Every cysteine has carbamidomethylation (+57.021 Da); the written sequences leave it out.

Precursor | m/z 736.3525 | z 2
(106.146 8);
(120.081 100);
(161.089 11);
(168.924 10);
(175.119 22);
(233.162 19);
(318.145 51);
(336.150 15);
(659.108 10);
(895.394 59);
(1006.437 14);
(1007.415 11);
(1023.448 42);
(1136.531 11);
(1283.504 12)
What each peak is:
175.119  y1 +R
895.394  y7
1023.448  y8 +Q
1136.531  y9 +L
336.150  b3 +STF
161.089  a2
120.081  imm. F
Sequence: STFLQGSWNFER (confidence 0.90)
Mods: none
Precursor mass error: +0.9 ppm
Cleavages seen: 4 of 11
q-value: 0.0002
Protein match: PTS system, mannose-specific IID component (SP_0282, A0A0H2UNG8)
Observed mass: 1470.690 Da

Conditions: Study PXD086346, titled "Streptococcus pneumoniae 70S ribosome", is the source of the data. Species: Streptococcus pneumoniae TIGR4. Sample conditions: strain: TIGR4; material: purified 70S ribosome; genotype: wild type; extract: in-gel trypsin digest, three gel slices. Proteins were cut into peptides with trypsin. Instrument = Q Exactive HF.